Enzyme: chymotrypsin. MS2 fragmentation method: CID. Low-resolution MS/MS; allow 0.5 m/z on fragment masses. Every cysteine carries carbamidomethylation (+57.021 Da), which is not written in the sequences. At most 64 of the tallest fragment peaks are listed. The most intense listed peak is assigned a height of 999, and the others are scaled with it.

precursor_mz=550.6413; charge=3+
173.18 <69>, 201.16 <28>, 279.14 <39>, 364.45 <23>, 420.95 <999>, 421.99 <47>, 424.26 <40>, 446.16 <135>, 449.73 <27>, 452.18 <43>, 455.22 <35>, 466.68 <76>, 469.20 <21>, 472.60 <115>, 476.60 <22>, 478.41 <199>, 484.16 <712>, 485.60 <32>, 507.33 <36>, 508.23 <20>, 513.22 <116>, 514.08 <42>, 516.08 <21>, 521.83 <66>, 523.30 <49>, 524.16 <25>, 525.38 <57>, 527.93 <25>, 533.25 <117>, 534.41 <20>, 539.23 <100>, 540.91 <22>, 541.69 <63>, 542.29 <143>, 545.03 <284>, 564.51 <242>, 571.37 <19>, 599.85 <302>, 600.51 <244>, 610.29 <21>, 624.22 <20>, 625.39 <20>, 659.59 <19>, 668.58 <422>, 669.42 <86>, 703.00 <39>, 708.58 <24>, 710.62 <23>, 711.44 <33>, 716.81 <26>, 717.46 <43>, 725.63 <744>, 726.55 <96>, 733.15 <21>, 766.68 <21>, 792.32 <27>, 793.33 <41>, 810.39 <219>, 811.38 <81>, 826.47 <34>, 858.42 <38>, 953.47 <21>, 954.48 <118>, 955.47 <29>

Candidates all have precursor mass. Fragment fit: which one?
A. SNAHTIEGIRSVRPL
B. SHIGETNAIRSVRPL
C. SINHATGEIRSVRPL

Chosen: C (SINHATGEIRSVRPL). b and y ions that find a matching peak: 9 for A, 9 for B and 16 for C.

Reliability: confident, 99%
Assignments: 420.95 y7++; 725.63 y13++; 484.16 y4 or y13+++; 668.58 y12++; 599.85 y11++; 545.03 parent-H2O+++; 564.51 y10++; 810.39 b8; 446.16 y12+++; 811.38 b8 13C; 173.18 a2; 523.30 b5; 452.18 b4; 711.44 b13++; 201.16 b2; 624.22 b6; 571.37 y5